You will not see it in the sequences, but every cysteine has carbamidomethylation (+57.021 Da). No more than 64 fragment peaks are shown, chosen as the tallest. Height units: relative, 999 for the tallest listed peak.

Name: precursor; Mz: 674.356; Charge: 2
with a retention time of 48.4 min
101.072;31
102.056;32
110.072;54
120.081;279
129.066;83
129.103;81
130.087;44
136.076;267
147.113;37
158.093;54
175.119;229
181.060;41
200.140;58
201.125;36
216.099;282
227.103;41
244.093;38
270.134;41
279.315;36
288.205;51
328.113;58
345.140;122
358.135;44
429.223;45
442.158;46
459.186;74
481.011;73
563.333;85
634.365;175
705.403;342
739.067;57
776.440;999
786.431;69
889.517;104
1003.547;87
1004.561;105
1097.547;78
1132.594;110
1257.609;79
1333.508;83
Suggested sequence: TNENIAAAFQLR, 0.99
Chemical formula: C58H94N18O19; Monoisotopic mass: 1346.6943 Da; Explained intensity: 68%; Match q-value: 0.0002; From protein: tRNA N6-adenosine threonylcarbamoyltransferase (gcp, S5ZTY0); Order not fixed by the main ion series: T1-N2, F9-Q10
Fragment ions:
ion	m/z
y1	175.119
y2	288.205
y4	563.333
y5	634.365
y6	705.403
y7	776.440
y8	889.517
y10	1132.594
b2	216.099
b3	345.140
b4	459.186
y1-NH3	158.093
b3-NH3	328.113
b4-NH3	442.158
int NE	244.093
int NEN	358.135
imm. Q	101.072
imm. E	102.056
imm. F	120.081

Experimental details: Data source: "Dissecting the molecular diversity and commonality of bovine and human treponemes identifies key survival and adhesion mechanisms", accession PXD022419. Protein digestion was performed with trypsin. The spectra were recorded on Q Exactive.